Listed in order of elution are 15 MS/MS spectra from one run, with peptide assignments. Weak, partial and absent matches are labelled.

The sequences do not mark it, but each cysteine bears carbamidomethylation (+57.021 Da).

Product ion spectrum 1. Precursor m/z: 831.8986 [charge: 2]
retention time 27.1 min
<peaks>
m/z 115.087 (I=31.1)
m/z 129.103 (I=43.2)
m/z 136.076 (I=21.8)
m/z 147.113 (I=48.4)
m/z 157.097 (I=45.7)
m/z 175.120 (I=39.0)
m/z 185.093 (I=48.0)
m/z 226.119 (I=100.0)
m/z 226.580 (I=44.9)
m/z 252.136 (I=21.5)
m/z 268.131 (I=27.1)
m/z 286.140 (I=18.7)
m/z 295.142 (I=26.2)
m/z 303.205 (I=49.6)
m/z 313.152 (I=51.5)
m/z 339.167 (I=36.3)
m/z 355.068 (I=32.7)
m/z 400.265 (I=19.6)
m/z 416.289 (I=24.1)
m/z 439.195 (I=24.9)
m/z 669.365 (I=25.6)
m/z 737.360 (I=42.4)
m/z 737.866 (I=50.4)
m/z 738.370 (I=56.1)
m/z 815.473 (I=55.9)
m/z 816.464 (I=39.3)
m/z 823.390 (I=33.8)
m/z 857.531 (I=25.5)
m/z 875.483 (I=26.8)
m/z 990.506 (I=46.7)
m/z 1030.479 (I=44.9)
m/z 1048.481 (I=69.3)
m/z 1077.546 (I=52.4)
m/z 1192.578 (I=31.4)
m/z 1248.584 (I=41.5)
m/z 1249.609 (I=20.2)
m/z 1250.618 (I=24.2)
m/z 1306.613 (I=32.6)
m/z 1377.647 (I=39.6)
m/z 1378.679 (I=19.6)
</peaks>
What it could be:
* SPTANDSN[Deamidated]GSESVIGVK (0.98)
Calculated monoisotopic mass: 1661.7744 Da
Neutral mass: 1661.783 Da
Residues the ladder does not order: S1-P2, G9-V13, G15-V16
Peak labels:
129.103: y1-H2O
147.113: y1
157.097: a2
185.093: b2
268.131: b3-H2O
286.140: b3
303.205: y3
339.167: b4-H2O
416.289: y4
823.390: precursor-NH3²⁺
875.483: y9
990.506: y10
1077.546: y11
1192.578: y12
1306.613: y13
1377.647: y14

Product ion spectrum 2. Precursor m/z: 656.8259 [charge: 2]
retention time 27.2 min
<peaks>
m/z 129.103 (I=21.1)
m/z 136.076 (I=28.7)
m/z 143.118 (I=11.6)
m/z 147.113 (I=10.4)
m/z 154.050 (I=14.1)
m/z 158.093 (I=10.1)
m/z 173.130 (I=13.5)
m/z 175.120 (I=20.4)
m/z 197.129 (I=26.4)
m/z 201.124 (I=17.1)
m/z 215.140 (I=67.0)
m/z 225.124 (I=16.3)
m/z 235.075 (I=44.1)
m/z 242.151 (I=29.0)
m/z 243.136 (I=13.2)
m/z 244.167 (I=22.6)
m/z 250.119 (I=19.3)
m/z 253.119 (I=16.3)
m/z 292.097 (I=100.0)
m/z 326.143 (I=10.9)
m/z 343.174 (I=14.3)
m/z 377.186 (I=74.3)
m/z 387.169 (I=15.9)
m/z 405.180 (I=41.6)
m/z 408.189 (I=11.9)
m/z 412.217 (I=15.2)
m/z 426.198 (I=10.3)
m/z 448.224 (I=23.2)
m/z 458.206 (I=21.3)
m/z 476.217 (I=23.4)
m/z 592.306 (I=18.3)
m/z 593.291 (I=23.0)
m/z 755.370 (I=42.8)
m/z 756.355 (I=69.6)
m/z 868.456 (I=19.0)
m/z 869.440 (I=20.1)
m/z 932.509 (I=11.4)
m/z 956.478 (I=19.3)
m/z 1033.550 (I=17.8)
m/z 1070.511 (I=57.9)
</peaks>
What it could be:
* ELNSIYTQ[Deamidated]TSR (0.90)
Calculated monoisotopic mass: 1311.6307 Da
Neutral mass: 1311.637 Da
Residues the ladder does not order: T7-S10
Peak labels:
136.076: immonium Y
158.093: y1-NH3
175.120: y1
215.140: a2
225.124: b2-H2O
243.136: b2
426.198: b4-H2O
592.306: y10²⁺
593.291: y5
756.355: y6
869.440: y7
956.478: y8
1070.511: y9

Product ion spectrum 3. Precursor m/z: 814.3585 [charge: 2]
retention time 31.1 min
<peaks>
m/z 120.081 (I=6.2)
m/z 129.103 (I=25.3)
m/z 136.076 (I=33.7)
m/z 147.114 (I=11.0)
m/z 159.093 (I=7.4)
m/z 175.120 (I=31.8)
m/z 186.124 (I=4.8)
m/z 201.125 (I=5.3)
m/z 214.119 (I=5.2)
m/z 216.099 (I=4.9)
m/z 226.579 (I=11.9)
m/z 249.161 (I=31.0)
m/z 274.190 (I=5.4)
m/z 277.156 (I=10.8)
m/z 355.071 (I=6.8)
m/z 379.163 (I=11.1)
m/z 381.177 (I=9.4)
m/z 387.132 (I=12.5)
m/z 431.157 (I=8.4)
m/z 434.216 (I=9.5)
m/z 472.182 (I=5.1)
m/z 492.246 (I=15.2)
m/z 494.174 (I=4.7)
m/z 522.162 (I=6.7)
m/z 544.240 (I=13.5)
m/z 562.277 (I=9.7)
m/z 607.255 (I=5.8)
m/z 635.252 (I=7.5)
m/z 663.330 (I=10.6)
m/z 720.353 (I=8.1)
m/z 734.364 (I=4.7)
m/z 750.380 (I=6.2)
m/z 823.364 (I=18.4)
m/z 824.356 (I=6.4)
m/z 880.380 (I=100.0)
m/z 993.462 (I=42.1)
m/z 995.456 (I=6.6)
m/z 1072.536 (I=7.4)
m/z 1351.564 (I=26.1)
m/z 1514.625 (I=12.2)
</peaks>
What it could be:
* IYD[Dehydrated]TCIGCTQCVR (0.75)
* IYDT[Dehydrated]CIGCTQCVR (0.15)
Neutral mass: 1626.702 Da
Peak labels, assuming the first:
136.076: immonium Y
175.120: y1
249.161: a2
274.190: y2
277.156: b2
434.216: y3
562.277: y4
607.255: a5
635.252: b5
663.330: y5
823.364: y6
880.380: y7
993.462: y8
1351.564: y11
1514.625: y12

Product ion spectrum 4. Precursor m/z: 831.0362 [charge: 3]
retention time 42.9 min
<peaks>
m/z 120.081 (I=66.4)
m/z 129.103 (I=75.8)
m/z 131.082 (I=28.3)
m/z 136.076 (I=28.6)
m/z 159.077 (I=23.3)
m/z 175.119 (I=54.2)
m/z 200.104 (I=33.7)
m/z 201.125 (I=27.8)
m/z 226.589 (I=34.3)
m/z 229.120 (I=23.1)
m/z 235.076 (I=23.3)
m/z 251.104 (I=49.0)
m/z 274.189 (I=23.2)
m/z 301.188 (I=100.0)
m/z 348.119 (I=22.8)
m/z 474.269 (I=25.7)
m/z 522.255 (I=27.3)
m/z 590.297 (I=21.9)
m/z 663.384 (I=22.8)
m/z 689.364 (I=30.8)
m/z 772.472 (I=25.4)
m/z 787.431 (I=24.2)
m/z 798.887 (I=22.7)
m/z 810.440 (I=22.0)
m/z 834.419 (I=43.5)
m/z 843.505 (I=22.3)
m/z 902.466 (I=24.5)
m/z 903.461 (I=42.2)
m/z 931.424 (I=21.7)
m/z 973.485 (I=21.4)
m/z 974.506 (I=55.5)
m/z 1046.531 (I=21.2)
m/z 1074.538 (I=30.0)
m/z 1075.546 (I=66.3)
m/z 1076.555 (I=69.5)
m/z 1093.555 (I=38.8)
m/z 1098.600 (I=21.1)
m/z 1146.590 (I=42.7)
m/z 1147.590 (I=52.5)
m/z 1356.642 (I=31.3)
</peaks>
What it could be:
* GQSMSSQKDYSM[Oxidation]ATADVVDAEVR (0.45)
* GQSM[Oxidation]SSQKDYSMATADVVDAEVR (0.45)
Neutral mass: 2490.087 Da
Peak labels, assuming the first:
136.076: immonium Y
175.119: y1
229.120: y4-NH3²⁺
274.189: y2
474.269: y4
787.431: y7
902.466: y8
973.485: y9
1074.538: y10

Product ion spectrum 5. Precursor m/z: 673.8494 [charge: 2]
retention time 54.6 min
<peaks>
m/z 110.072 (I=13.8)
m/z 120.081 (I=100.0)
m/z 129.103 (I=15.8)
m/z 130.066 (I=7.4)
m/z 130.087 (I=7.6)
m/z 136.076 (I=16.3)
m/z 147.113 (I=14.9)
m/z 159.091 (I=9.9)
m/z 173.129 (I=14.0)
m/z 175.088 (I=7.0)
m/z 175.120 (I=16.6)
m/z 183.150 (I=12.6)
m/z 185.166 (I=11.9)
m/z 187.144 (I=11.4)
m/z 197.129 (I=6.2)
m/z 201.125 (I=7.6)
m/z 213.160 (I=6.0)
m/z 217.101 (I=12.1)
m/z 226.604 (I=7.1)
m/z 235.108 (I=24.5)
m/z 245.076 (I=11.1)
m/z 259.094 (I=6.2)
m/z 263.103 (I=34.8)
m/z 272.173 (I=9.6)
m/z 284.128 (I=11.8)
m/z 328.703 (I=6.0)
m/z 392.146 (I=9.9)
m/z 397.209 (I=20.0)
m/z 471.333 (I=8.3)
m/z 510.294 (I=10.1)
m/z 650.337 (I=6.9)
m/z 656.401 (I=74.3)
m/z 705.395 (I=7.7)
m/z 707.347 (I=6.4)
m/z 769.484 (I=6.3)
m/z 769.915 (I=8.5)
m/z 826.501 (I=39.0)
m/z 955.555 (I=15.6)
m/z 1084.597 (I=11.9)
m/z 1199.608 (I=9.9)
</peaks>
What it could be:
* FDQ[Deamidated]EGLPADLIK (0.99)
Calculated monoisotopic mass: 1345.6765 Da
Neutral mass: 1345.684 Da
Residues the ladder does not order: P7-I11
Peak labels:
120.081: immonium F
129.103: y1-H2O
130.087: y1-NH3
147.113: y1
235.108: a2
245.076: DQ[Deamidated] internal
259.094: Q[Deamidated]E internal
263.103: b2
328.703: y6²⁺
392.146: b3
397.209: EGLP internal
510.294: PADLI internal
656.401: y6
769.484: y7
826.501: y8
955.555: y9
1084.597: y10
1199.608: y11

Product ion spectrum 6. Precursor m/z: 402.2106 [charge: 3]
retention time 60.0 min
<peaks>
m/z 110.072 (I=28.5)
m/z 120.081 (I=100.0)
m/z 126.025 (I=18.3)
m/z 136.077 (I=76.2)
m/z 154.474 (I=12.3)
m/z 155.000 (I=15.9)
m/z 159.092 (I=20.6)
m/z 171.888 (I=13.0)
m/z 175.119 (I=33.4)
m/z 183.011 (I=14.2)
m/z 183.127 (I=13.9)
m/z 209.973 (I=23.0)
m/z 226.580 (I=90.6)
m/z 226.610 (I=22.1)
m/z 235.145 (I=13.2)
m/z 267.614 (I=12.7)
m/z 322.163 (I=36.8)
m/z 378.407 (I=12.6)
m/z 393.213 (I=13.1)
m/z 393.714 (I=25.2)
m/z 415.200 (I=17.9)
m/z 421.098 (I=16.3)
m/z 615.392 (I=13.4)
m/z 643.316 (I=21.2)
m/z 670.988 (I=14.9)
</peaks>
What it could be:
* WIDEVRTER as its M+1 isotope (0.25)
Neutral mass: 1203.610 Da (M+1 peak)
Peak labels:
159.092: immonium W
175.119: y1
415.200: b3
643.316: b5

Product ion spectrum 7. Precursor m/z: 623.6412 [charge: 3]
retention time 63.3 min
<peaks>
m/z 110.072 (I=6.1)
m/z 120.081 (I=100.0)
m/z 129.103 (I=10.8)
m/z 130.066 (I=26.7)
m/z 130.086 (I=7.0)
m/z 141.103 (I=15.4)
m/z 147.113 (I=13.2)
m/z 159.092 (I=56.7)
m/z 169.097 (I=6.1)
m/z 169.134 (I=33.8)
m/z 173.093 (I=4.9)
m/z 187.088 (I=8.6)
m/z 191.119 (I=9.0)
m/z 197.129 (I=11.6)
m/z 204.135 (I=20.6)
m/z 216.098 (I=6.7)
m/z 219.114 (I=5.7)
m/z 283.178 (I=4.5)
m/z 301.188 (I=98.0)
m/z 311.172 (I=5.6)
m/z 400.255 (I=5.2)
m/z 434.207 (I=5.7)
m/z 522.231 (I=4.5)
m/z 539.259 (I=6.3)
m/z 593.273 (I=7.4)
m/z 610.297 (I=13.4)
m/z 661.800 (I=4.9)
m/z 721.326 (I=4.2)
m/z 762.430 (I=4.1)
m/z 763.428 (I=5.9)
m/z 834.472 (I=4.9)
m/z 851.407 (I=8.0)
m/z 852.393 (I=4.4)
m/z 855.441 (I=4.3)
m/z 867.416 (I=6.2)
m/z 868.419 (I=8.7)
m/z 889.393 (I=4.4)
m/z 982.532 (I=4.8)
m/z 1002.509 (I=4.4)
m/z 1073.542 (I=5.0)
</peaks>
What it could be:
* FHHSLPPWAADYGGWK (0.35)
Neutral mass: 1867.902 Da
Peak labels:
110.072: immonium H
120.081: immonium F
129.103: y1-H2O
130.086: y1-NH3
147.113: y1
159.092: immonium W
434.207: y8²⁺
593.273: y5-NH3
610.297: y5
852.393: y15-H2O²⁺
867.416: y8
1002.509: b8
1073.542: b9

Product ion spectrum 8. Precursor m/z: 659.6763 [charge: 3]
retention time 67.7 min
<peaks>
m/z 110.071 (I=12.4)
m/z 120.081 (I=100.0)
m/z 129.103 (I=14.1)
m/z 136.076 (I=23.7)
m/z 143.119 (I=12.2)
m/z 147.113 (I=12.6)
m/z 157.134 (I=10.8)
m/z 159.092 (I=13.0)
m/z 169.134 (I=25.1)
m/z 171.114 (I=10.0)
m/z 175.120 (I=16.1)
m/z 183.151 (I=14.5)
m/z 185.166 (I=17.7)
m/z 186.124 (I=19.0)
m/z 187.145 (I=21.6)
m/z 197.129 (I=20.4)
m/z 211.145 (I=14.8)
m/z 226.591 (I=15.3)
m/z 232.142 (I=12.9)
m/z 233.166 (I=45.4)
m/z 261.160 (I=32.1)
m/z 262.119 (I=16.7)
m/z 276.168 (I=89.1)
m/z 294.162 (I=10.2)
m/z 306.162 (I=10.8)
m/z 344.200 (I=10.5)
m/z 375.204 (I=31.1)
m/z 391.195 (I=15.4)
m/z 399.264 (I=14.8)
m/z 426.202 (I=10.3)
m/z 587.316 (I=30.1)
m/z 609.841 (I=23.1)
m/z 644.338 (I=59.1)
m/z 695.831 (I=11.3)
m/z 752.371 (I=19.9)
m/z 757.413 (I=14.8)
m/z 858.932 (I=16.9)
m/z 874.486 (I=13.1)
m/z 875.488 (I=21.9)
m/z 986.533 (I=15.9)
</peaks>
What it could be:
* IFNVLGEPVDNLGPVDTR with a sodium ion in place of a proton (+21.982 Da) (unlocalised) (0.90)
Neutral mass: 1976.007 Da
Peak labels:
120.081: immonium F
143.119: LG-CO internal
169.134: PV-CO internal
171.114: LG internal
175.120: y1
197.129: PV internal
233.166: a2
261.160: b2
262.119: FN internal
276.168: y2
294.162: y5²⁺
375.204: b3
391.195: y3
426.202: PVDN internal
587.316: y5
644.338: y6
695.831: y13²⁺
752.371: y14²⁺
858.932: y16²⁺

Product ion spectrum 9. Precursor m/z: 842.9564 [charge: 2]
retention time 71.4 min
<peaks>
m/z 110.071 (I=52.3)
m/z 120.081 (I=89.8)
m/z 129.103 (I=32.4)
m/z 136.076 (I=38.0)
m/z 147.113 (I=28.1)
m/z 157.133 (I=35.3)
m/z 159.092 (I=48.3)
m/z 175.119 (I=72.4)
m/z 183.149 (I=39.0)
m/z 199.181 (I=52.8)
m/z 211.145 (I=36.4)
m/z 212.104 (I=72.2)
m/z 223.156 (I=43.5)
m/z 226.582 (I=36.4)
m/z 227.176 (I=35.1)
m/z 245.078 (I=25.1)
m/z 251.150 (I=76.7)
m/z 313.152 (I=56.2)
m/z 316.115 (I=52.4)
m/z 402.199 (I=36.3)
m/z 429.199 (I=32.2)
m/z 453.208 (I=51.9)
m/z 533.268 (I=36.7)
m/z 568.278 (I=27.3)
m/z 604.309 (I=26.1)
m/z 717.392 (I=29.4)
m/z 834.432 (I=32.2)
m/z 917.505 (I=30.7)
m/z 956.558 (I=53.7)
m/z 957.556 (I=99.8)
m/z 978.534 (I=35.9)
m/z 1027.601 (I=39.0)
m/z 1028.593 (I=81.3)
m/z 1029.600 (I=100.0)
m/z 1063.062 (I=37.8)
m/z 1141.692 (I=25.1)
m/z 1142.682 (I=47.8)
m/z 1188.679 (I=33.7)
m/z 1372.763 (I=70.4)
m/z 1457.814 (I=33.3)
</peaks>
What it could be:
* PNTPSPIFAGSTGGLLR (0.80)
Neutral mass: 1683.898 Da
Peak labels:
120.081: immonium F
175.119: y1
212.104: b2
313.152: b3
978.534: y10
1188.679: y12
1372.763: y14

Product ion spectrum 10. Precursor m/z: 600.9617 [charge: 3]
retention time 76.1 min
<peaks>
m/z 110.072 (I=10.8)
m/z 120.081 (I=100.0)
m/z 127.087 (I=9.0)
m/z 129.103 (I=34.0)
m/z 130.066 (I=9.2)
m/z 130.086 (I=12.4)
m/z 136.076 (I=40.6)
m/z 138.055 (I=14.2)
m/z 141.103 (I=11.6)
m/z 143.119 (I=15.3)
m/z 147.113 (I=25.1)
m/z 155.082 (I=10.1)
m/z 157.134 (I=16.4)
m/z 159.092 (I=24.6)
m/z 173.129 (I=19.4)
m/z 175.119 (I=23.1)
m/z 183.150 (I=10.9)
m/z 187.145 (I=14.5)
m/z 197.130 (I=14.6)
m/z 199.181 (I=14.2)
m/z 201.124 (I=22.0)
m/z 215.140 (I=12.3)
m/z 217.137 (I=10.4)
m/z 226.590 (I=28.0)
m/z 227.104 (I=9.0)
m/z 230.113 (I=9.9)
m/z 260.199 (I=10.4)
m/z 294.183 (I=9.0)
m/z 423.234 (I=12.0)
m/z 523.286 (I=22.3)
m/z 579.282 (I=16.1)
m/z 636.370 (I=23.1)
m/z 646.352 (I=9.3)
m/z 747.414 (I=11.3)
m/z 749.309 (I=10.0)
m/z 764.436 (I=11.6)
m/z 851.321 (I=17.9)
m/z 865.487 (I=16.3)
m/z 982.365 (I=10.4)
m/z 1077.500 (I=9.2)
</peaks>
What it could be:
* ALGIGEGFSSASQDWFK as its M+1 isotope (0.60)
Neutral mass: 1799.863 Da (M+1 peak)
Peak labels:
120.081: immonium F
129.103: y1-H2O
130.086: y1-NH3
147.113: y1
157.134: a2
159.092: immonium W
294.183: y2
523.286: b6-H2O
1077.500: b12

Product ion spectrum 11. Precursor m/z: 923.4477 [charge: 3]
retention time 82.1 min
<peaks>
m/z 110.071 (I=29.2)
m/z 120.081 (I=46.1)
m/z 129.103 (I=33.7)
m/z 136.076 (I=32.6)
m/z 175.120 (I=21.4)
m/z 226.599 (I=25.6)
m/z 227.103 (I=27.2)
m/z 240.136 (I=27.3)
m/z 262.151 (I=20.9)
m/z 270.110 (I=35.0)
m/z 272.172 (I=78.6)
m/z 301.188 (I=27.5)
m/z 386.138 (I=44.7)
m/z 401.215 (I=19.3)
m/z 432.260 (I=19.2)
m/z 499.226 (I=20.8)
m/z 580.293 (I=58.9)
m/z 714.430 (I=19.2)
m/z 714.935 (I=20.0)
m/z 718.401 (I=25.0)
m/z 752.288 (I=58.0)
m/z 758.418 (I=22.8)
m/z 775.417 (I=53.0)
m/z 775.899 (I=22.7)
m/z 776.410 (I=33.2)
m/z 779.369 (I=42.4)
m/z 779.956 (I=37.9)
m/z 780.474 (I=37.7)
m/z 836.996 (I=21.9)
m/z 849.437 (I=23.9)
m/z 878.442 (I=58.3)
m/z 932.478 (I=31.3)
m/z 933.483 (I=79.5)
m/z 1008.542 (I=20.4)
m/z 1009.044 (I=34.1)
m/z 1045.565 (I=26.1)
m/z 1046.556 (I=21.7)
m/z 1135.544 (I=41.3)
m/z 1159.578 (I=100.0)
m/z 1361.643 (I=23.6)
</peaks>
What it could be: no peptide assigned
Neutral mass: 2767.321 Da

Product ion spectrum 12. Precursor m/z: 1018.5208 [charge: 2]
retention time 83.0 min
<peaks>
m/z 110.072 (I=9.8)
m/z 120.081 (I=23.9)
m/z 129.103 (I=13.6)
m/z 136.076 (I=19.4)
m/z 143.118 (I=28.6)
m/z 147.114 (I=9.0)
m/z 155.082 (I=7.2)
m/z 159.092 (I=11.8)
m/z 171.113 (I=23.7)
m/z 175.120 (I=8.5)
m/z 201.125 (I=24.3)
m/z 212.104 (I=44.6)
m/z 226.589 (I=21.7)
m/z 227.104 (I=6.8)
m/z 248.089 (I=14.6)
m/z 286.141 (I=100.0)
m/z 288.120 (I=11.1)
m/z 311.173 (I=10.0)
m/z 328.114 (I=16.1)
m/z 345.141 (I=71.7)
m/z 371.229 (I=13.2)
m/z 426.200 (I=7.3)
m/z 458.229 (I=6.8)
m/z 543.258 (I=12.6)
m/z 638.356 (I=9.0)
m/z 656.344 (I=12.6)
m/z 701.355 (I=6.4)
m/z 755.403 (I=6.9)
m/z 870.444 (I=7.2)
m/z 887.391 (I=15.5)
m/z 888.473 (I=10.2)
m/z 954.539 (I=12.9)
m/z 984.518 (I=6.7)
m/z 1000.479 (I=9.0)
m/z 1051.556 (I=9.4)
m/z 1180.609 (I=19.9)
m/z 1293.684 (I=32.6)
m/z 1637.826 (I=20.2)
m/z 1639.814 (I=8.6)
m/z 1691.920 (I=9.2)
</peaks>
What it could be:
* GLDIPNVDLVIHYELPND (0.90)
Calculated monoisotopic mass: 2035.0262 Da
Neutral mass: 2035.027 Da
Residues the ladder does not order: G1-L2, P5-V10, H12-E14, N17-D18
Peak labels:
110.072: immonium H
136.076: immonium Y
143.118: a2
171.113: b2
212.104: PN internal
248.089: y2
286.141: b3
311.173: PNV internal
328.114: y3-NH3
345.141: y3
426.200: PNVD internal
458.229: y4
543.258: IHYE internal
638.356: PNVDLV internal
887.391: y7
1000.479: y8
1637.826: y14
1691.920: b15

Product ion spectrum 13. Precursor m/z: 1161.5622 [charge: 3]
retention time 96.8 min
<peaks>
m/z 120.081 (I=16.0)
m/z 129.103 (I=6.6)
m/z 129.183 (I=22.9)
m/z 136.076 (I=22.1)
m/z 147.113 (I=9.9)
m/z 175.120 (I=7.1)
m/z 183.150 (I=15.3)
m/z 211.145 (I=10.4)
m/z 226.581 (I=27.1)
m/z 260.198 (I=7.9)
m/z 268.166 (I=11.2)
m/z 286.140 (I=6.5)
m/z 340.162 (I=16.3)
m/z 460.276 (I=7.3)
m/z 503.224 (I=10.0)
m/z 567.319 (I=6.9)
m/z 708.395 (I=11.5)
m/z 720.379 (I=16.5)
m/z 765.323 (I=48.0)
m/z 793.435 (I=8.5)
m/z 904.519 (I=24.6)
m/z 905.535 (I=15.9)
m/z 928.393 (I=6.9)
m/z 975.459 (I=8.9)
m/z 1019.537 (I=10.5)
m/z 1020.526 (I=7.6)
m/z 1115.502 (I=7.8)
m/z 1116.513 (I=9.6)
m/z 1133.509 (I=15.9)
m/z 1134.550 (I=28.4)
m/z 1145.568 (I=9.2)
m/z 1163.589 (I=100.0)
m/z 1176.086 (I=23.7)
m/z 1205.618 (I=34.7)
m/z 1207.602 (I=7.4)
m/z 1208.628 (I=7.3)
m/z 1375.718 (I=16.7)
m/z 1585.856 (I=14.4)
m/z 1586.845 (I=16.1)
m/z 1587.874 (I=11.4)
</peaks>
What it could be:
* LDGVGEGNDLYPGGQYFDPLGLADDPVTFAELK (0.90)
Calculated monoisotopic mass: 3481.6565 Da
Neutral mass: 3481.665 Da
Residues the ladder does not order: L1-G3, V4-Y11, P12-D18, P19-L20, G21-L22, P26-V27, T28-F29, A30-E31
Peak labels:
120.081: immonium F
129.103: y1-H2O
136.076: immonium Y
147.113: y1
260.198: y2
268.166: PLG internal
286.140: b3
340.162: PGGQ internal
460.276: y4
503.224: PGGQY internal
567.319: PLGLAD internal
708.395: y6
793.435: y15²⁺
904.519: y8
1019.537: y9
1115.502: b11-H2O
1116.513: b11-H2O 13C
1133.509: b11
1134.550: y10
1205.618: y11
1375.718: y13
1585.856: y15

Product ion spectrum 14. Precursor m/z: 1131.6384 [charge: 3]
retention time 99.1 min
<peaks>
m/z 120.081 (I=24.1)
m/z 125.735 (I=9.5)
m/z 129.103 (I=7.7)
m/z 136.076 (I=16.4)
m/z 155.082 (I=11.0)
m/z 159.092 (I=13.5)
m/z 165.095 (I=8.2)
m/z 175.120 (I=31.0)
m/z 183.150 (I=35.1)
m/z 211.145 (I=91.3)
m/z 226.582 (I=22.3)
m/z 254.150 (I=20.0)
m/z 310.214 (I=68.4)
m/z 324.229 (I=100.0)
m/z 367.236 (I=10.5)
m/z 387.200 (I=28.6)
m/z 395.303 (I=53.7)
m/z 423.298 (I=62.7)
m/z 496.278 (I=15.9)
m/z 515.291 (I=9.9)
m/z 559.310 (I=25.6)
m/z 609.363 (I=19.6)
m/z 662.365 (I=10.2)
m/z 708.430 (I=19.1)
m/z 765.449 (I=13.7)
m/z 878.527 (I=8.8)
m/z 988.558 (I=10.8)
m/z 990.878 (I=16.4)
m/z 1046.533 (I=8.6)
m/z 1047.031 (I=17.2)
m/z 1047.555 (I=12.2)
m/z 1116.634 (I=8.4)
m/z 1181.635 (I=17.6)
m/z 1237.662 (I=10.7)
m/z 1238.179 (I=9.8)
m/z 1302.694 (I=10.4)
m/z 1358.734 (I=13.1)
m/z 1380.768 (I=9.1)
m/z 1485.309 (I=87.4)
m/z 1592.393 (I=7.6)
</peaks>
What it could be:
* LPLVPGVLELVGIGYTGWFTYKNLVFKPDR as its M+1 isotope (0.90)
Calculated monoisotopic mass: 3390.8744 Da
Neutral mass: 3391.893 Da (M+1 peak)
Residues the ladder does not order: L1-P2, P5-V7, L8-E9, L10-I13, G14-F19, T20-K22, N23-V25, P28-D29
Peak labels:
120.081: immonium F
136.076: immonium Y
155.082: PG internal
159.092: immonium W
175.120: y1
183.150: a2
211.145: b2
254.150: VPG internal
310.214: PLV internal
324.229: b3
367.236: LVPG internal
387.200: y3
395.303: a4
423.298: b4
496.278: PGVLE internal
515.291: y4
609.363: PGVLEL internal
662.365: y5
988.558: y8
1046.533: y17²⁺
1047.031: y17²⁺ 13C
1237.662: y21²⁺
1358.734: y23²⁺
1380.768: y11
1485.309: y26²⁺

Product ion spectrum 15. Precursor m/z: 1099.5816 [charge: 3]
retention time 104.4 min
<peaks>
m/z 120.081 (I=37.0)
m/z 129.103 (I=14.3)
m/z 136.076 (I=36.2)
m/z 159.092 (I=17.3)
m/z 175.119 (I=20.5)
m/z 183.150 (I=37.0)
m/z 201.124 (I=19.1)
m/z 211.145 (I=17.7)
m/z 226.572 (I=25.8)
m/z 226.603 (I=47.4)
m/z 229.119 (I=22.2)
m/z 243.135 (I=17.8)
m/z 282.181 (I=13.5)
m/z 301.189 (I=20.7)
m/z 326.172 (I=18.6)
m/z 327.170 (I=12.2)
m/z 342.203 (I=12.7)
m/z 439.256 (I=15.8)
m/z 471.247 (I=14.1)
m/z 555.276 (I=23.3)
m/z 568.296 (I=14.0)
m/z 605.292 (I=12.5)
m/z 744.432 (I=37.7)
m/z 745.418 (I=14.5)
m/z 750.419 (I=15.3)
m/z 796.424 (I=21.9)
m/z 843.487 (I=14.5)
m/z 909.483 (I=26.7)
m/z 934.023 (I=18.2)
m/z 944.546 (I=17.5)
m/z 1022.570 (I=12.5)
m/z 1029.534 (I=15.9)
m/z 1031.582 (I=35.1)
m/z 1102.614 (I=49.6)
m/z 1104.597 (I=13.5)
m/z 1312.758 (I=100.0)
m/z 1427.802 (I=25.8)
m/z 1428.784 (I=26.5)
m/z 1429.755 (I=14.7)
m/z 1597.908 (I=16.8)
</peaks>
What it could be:
* EVIEPEVLLYDEPTAGLDPIASTVVEDLIR as its M+1 isotope (0.98)
Calculated monoisotopic mass: 3294.7123 Da
Neutral mass: 3295.723 Da (M+1 peak)
Residues the ladder does not order: E1-V2, E6-V7, Y10-E12, P13-A15, G16-L17, P19-I20, V25-I29
Peak labels:
136.076: immonium Y
175.119: y1
183.150: PI-CO internal
201.124: a2
211.145: PI internal
229.119: b2
243.135: IE internal
282.181: PIA internal
326.172: PEV internal
327.170: PTAG internal
342.203: b3
439.256: VIEP internal
471.247: b4
555.276: PTAGLD internal
568.296: b5
744.432: y6
796.424: b7
843.487: y7
909.483: b8
934.023: y18²⁺
944.546: y8
1022.570: b9
1031.582: y9
1102.614: y10
1312.758: y12
1427.802: y13
1597.908: y15

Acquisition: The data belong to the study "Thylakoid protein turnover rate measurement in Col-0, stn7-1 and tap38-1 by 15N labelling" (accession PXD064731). The sample was prepared from Arabidopsis thaliana. The sample: strain: Col-0; genotype: wild type; treatment: 15N metabolic labelling. Proteolytic enzyme: trypsin. Instrument used: Orbitrap Exploris 240. Fragmentation used: HCD.